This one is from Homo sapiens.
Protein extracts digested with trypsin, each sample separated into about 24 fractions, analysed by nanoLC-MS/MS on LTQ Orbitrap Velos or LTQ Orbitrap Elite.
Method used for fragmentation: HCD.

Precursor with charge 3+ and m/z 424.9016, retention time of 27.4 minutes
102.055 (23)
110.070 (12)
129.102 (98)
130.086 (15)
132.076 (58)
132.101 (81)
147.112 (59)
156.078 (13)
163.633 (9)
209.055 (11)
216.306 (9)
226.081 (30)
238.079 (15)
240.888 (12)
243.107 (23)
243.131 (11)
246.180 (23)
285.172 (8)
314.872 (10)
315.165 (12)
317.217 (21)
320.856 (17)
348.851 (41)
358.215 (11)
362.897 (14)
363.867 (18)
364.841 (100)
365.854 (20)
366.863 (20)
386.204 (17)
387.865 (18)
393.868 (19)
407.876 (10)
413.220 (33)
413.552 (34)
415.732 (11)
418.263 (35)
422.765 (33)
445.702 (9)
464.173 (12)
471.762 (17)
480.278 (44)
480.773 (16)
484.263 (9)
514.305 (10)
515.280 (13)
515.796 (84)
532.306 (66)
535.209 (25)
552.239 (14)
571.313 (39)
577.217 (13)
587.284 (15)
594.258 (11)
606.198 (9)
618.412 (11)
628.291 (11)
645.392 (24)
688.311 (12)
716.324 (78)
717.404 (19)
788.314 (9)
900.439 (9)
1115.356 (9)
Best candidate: NQADKAINTAVK
Probability: 99%
PTMs: none; Theoretical neutral mass: 1271.6834 Da; Precursor error: -0.3 ppm; Matched intensity: 41%; Source protein: Cytoplasmic dynein 1 heavy chain 1 (DYNC1H1, Q14204); Location: 4078-4089; Species: Homo sapiens; Precursor neutral mass: 1271.683 Da; Residues whose order the peaks leave open: N1-Q2, K5-A6
Ions assigned:
102.055 (23) <n/a>
110.070 (12) <n/a>
129.102 (98) <y1-H2O>
130.086 (15) <y1-NH3>
132.076 (58) <n/a>
132.101 (81) <n/a>
147.112 (59) <y1>
156.078 (13) <n/a>
163.633 (9) <n/a>
209.055 (11) <n/a>
216.306 (9) <n/a>
226.081 (30) <b2-NH3>
238.079 (15) <n/a>
240.888 (12) <n/a>
243.107 (23) <b2>
243.131 (11) <n/a>
246.180 (23) <y2>
285.172 (8) <n/a>
314.872 (10) <n/a>
315.165 (12) <int ADK>
317.217 (21) <y3>
320.856 (17) <n/a>
348.851 (41) <n/a>
358.215 (11) <n/a>
362.897 (14) <n/a>
363.867 (18) <n/a>
364.841 (100) <n/a>
365.854 (20) <n/a>
366.863 (20) <n/a>
386.204 (17) <int ADKA>
387.865 (18) <n/a>
393.868 (19) <n/a>
407.876 (10) <n/a>
413.220 (33) <n/a>
413.552 (34) <n/a>
415.732 (11) <n/a>
418.263 (35) <y4>
422.765 (33) <y8^2>
445.702 (9) <n/a>
464.173 (12) <n/a>
471.762 (17) <y9-NH3^2>
480.278 (44) <y9^2>
480.773 (16) <n/a>
484.263 (9) <n/a>
514.305 (10) <n/a>
515.280 (13) <y5-NH3>
515.796 (84) <y10^2>
532.306 (66) <y5>
535.209 (25) <n/a>
552.239 (14) <n/a>
571.313 (39) <y11-NH3^2>
577.217 (13) <n/a>
587.284 (15) <n/a>
594.258 (11) <n/a>
606.198 (9) <n/a>
618.412 (11) <n/a>
628.291 (11) <n/a>
645.392 (24) <y6>
688.311 (12) <n/a>
716.324 (78) <n/a>
717.404 (19) <n/a>
788.314 (9) <n/a>
900.439 (9) <n/a>
1115.356 (9) <n/a>